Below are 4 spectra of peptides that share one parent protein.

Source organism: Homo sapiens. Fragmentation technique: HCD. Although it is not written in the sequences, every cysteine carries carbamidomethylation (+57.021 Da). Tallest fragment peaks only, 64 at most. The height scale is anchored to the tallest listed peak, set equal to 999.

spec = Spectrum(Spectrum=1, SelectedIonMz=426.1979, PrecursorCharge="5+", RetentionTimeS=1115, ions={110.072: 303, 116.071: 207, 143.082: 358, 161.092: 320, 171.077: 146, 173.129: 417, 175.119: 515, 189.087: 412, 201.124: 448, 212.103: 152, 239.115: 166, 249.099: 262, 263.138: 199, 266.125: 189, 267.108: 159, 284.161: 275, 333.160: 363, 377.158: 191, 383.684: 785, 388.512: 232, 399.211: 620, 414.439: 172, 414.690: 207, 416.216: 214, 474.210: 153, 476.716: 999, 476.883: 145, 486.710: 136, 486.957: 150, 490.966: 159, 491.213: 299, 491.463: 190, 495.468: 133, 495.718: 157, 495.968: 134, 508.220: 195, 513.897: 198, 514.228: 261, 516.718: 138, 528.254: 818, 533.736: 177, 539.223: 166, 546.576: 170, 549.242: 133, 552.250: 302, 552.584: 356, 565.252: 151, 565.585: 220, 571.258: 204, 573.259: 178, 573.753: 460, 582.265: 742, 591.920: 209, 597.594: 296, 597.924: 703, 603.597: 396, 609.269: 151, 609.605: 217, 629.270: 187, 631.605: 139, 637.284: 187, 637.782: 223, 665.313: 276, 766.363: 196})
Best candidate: ISTNGPEHQPNGETHESHR
Certainty: very high, 99%
Assigned peaks:
  476.716 y_8^2+
  528.254 y_4
  383.684 y_6^2+
  582.265 y_10^2+
  399.211 y_3
  175.119 y_1
  573.753 y_10-NH3^2+
  201.124 b_2
  173.129 a_2
  189.087 int(ST)
  333.160 y_5^2+
  552.584 y_14^3+ isotope
  161.092 int(ST-CO)
  110.072 immonium H
  552.250 y_14^3+
  665.313 y_5
  284.161 b_3-H2O
  249.099 int(EH-H2O)
  388.512 y_10^3+
  637.782 y_11-NH3^2+
  609.605 y_16^3+ isotope
  416.216 b_4
  571.258 y_15^3+
  766.363 y_6
  266.125 int(HQ)
  637.284 y_11-H2O^2+
  573.259 y_10-H2O^2+
  533.736 y_9^2+
  239.115 int(TH)
  267.108 int(EH)
  212.103 int(PN)
  609.269 y_16^3+
  171.077 int(ST-H2O)
  476.883 y_12^3+

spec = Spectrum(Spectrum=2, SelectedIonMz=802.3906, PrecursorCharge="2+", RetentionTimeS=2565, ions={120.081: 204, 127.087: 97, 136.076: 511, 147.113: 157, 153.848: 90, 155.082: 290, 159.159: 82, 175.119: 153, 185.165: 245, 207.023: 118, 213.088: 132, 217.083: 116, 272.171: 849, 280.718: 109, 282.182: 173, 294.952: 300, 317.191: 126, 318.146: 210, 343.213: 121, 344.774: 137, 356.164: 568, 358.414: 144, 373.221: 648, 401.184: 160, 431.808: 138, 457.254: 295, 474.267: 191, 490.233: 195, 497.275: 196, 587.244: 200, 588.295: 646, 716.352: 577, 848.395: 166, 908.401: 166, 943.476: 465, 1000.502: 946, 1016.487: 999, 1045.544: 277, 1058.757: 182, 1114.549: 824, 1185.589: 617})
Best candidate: PGYTANGNIQMNAPR
Certainty: very high, 99%
Assigned peaks:
  1016.487 b_10
  1000.502 y_9
  272.171 y_2
  1114.549 y_10
  588.295 y_5
  1185.589 y_11
  716.352 y_6
  136.076 immonium Y
  943.476 y_8
  457.254 y_4
  155.082 b_2
  318.146 b_3
  587.244 b_6-NH3
  490.233 b_5
  401.184 b_4-H2O
  175.119 y_1
  343.213 y_3
  127.087 a_2

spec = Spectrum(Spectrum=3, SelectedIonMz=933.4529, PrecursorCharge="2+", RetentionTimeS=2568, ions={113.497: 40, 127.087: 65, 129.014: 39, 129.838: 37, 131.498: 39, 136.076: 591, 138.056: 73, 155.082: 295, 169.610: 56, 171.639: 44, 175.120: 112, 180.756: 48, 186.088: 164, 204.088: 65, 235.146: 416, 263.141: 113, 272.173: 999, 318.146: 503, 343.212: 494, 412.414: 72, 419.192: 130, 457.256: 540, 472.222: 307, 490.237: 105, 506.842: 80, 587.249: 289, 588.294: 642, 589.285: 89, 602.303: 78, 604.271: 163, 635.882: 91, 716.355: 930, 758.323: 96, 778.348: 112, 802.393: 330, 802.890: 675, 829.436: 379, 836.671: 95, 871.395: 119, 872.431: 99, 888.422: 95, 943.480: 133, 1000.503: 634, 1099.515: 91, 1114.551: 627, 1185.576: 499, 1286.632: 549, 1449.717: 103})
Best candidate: YVPGYTANGNIQMNAPR
Certainty: very high, 99%
Assigned peaks:
  272.173 y_2
  716.355 y_6
  588.294 y_5
  1000.503 y_9
  1114.551 y_10
  136.076 immonium Y
  1286.632 y_12
  457.256 y_4
  318.146 int(PGY)
  1185.576 y_11
  343.212 y_3
  235.146 a_2
  829.436 y_7
  802.393 y_15^2+
  155.082 int(PG)
  186.088 int(AN)
  604.271 int(PGYTAN)
  943.480 y_8
  419.192 int(PGYT)
  263.141 b_2
  175.120 y_1
  1449.717 y_13
  127.087 int(PG-CO)

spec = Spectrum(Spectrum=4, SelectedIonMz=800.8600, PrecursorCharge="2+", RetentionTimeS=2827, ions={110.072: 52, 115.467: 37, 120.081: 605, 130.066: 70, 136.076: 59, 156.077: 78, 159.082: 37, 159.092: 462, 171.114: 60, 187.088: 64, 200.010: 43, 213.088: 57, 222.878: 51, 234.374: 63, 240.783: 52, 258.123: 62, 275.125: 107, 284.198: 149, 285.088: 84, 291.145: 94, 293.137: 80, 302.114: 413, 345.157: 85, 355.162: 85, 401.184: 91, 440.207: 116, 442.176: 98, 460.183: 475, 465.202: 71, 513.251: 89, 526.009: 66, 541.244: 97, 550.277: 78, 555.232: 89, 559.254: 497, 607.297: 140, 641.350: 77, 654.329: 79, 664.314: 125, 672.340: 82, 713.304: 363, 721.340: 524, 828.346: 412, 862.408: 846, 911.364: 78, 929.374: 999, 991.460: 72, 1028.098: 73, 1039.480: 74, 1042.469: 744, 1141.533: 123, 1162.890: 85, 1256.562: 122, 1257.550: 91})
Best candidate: SAWDVITDSADFHH
Certainty: very high, 99%
Assigned peaks:
  929.374 y_8
  1042.469 y_9
  120.081 immonium F
  559.254 b_5
  460.183 b_4
  159.092 immonium W
  302.114 int(WD)
  713.304 y_6
  1141.533 y_10
  1256.562 y_11
  440.207 y_3
  275.125 y_2-H2O
  442.176 b_4-H2O
  541.244 b_5-H2O
  401.184 int(WDV)
  555.232 y_4
  345.157 b_3
  672.340 b_6
  293.137 y_2
  654.329 b_6-H2O
  156.077 y_1
  911.364 y_8-H2O
  258.123 int(AW)
  110.072 immonium H

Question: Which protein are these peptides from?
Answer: Calcium-activated chloride channel regulator 2 (CLCA2, Q9UQC9).

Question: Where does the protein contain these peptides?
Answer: SAWDVITDSADFHH (274-287), YVPGYTANGNIQMNAPR (711-727), PGYTANGNIQMNAPR (713-727), ISTNGPEHQPNGETHESHR (843-861).

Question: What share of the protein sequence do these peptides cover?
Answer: In residues: 50 of 943, or 5%.